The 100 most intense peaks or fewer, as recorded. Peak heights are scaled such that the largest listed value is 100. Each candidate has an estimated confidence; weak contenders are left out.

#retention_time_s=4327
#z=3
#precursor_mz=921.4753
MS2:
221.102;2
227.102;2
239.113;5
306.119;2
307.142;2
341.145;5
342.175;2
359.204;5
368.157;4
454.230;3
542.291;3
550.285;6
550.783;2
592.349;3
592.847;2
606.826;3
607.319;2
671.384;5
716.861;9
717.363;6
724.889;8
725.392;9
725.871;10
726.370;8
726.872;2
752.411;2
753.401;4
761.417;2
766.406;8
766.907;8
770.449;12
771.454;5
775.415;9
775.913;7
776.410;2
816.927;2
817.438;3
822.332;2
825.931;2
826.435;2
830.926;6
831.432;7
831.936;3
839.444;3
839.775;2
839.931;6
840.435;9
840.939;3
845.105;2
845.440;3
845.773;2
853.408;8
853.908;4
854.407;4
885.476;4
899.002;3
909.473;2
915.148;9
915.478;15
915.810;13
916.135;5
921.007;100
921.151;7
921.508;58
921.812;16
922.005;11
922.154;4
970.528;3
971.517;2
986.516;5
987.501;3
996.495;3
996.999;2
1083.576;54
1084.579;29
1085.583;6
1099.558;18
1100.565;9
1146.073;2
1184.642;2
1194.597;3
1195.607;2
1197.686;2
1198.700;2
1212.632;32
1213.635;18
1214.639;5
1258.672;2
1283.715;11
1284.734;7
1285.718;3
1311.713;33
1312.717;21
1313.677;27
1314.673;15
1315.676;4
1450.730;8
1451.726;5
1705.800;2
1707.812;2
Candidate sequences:
- LDLERETIELVHTEPTDVAQLPSR selected as M+1	0.90
PTMs: none
Chemical formula: C119H197N33O42
Theoretical neutral mass: 2760.4294 Da
Explained intensity: 66%
Protein: Twinfilin-2 (TWF2, Q6IBS0)
Location: 205-228
Measured neutral mass: 2761.404 Da (M+1 peak)
Residues the ladder does not order: L1-D2, L3-I8, A19-L21, P22-R24
Identified fragments: 221.10 int(HT-H2O); 227.10 int(EP); 239.11 int(HT); 342.18 y3-NH3; 359.20 y3; 368.16 int(HTE); 542.29 y10++; 550.29 b9++; 550.78 b9++ isotope; 606.83 b10++; 671.38 y6; 716.86 y13-H2O++; 717.36 y13-H2O++ isotope; 724.89 b12++; 725.39 b12++ isotope; 725.87 y13++; 726.37 y13++ isotope; 726.87 y13++ 2nd isotope; 766.41 b13-H2O++; 766.91 b13-H2O++ isotope; 770.45 y7; 771.45 y7 isotope; 775.42 b13++; 775.91 b13++ isotope; 776.41 b13++ 2nd isotope; 830.93 b14-H2O++; 831.43 b14-NH3++; 831.94 b14-NH3++ isotope; 839.93 b14++; 840.44 b14++ isotope; 840.94 b14++ 2nd isotope; 845.11 y22+++; 845.44 y22+++ isotope; 845.77 y22+++ 2nd isotope; 885.48 y8; 915.15 precursor-H2O+++; 915.48 precursor-H2O+++ isotope; 915.81 precursor-H2O+++ 2nd isotope; 921.15 precursor+++; 970.53 b8; 986.52 y9; 987.50 b17-H2O++; 996.50 b17++; 997.00 b17++ isotope; 1083.58 y10; 1084.58 y10 isotope; 1085.58 y10 2nd isotope; 1099.56 b9; 1100.57 b9 isotope; 1184.64 a10; 1194.60 y11-H2O; 1195.61 y11-H2O isotope; 1212.63 b10; 1213.64 b10 isotope; 1214.64 b10 2nd isotope; 1258.67 y22-NH3++; 1283.72 a11; 1311.71 b11; 1312.72 b11 isotope; 1313.68 y12; 1314.67 y12 isotope; 1315.68 y12 2nd isotope; 1450.73 y13; 1451.73 y13 isotope

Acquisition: Taxonomy: Homo sapiens. Recorded for this sample: clinical group: rheumatoid arthritis; material: CD56+ NK cells; treatment: tocilizumab; time: 4 months; method: LC-MS/MS Q Exactive. The proteins had been digested by trypsin. These are HCD spectra.